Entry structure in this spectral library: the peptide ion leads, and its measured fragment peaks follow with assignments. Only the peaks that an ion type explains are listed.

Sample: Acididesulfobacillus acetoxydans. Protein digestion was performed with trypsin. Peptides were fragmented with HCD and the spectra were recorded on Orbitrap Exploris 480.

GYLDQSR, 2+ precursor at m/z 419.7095
BEGIN PEAKS
(101.072,4) [Q immonium]
(112.088,3) [R-NH3 immonium]
(136.077,53) [Y immonium]
(158.093,3) [y1-NH3]
(175.120,18) [y1]
(193.098,100) [a2]
(201.124,2) [int(LD-CO)]
(221.093,19) [b2]
(229.119,3) [int(LD)]
(245.127,2) [y2-NH3]
(262.152,6) [y2]
(309.666,3) [y5 2+]
(372.201,5) [y3-H2O]
(373.188,4) [y3-NH3]
(390.212,34) [y3]
(488.217,3) [y4-NH3]
(505.239,71) [y4]
(601.302,4) [y5-NH3]
(618.325,97) [y5]
END PEAKS
Confidence: 99%